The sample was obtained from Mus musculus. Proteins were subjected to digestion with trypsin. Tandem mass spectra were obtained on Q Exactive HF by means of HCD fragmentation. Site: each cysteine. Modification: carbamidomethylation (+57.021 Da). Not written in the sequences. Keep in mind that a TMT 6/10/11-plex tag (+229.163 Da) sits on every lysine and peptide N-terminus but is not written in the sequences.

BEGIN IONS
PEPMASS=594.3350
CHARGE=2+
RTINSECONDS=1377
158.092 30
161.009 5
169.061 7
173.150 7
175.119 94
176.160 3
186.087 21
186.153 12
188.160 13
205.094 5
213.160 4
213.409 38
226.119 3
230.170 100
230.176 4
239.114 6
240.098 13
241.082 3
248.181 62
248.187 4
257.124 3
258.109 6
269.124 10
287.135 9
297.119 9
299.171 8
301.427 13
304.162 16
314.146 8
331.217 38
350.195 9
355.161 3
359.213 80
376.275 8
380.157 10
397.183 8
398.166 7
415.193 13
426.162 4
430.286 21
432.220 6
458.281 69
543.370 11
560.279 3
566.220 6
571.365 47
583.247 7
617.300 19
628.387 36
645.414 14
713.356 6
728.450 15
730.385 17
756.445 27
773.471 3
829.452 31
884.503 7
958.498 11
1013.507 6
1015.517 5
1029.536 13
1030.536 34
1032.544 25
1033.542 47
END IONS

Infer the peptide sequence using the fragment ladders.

Precursor record: m/z 594.3350 | charge 2+ | neutral mass 1186.655 Da.

y series, C-terminal end first, starting from the mass of water plus a proton (19.018):
y1 175.119: +156.101 = R
y2 304.162: +129.043 = E
y3 432.220: +128.058 = Q
y4 560.279: +128.059 = Q
y5 617.300: +57.021 = G
y6 730.385: +113.085 = L/I
y7 829.452: +99.067 = V
Subtract the last y ion from the whole peptide (MH+): 358.21 = E with the terminal +229.16

Here is the b series, read from the N-terminus and starting from a proton (1.007):
b1 359.213: +358.206 = E with the terminal +229.16
b2 458.281: +99.068 = V
b3 571.365: +113.084 = L/I
b4 628.387: +57.022 = G
b5 756.445: +128.058 = Q
b6 884.503: +128.058 = Q
Subtracting water and the last b ion from MH+: 285.15 = a gap, perhaps E + R, or V + W

Matched to EVLGQQER, 1186.651 Da calc. The ladders do not distinguish L from I.

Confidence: 99%
Fragment annotation:
ion	m/z
cleaved tag	230.170
y(1)	175.119
b(1)	359.213
b(2)	458.281
b(3)	571.365
a(1)	331.217
b(4)	628.387
y(7)	829.452
y(1)-NH3	158.092
b(5)	756.445
internal-GQ	186.087
a(2)	430.286
y(5)	617.300
y(6)	730.385
y(2)	304.162
a(5)	728.450
y(3)-NH3	415.193
internal-QE-H2O	240.098
a(3)	543.370
y(2)-NH3	287.135
internal-LGQ	299.171
internal-GQQ	314.146
b(6)	884.503
internal-QE	258.109
y(3)	432.220
y(6)-NH3	713.356
internal-VL	213.160
y(4)	560.279
internal-QQ	257.124